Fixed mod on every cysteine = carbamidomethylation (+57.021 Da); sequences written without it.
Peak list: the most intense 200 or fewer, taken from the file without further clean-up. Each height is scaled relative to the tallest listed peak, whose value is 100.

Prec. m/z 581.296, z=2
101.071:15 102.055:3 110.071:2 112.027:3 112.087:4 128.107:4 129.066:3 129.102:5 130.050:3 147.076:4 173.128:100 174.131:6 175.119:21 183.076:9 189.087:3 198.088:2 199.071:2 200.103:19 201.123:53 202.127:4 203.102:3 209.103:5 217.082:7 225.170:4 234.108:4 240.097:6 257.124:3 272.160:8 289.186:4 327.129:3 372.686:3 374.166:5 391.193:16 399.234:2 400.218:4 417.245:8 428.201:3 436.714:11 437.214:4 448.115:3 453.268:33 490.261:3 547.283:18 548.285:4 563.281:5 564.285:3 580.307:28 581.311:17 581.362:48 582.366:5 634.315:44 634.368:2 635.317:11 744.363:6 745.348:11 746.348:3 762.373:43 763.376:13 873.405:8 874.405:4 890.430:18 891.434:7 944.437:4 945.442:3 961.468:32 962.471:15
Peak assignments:
  101.07 immonium Q
  102.06 immonium E
  112.09 immonium R-NH3
  173.13 a2
  174.13 a2 isotope
  175.12 y1
  189.09 int. SE-CO
  199.07 int. SE-H2O
  200.10 int. AQ
  201.12 b2
  202.13 b2 isotope
  217.08 int. SE
  257.12 int. QQ
  272.16 b3
  372.69 y7-H2O 2+
  374.17 y3-NH3
  391.19 y3
  400.22 b4
  436.71 y8-H2O 2+
  437.21 y8-H2O 2+ isotope
  490.26 y4
  547.28 y5
  548.29 y5 isotope
  634.32 y6
  635.32 y6 isotope
  744.36 y7-H2O
  745.35 y7-NH3
  746.35 y7-NH3 isotope
  762.37 y7
  763.38 y7 isotope
  873.41 y8-NH3
  874.41 y8-NH3 isotope
  890.43 y8
  891.43 y8 isotope
  944.44 y9-NH3
  945.44 y9-NH3 isotope
  961.47 y9
  962.47 y9 isotope
Likeliest peptide: SLAQQSGVSER, probability 99%
Mods: none | Calculated mass: 1160.5786 Da | Share of listed intensity explained: 71% | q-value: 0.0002 | Precursor neutral mass: 1160.577 Da | Stretches of unproven order: S1-L2, S9-E10

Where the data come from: The biological source of the sample is Synechococcus elongatus PCC 7942 = FACHB-805. Experimental condition: strain: PCC 7942; material: isolated thylakoid membranes; genotype: wild type; medium: BG11; treatment: growth light (40 µmol photons m-2 s-1); time: 14 days. The digesting enzyme was trypsin. Instrument used: Q Exactive.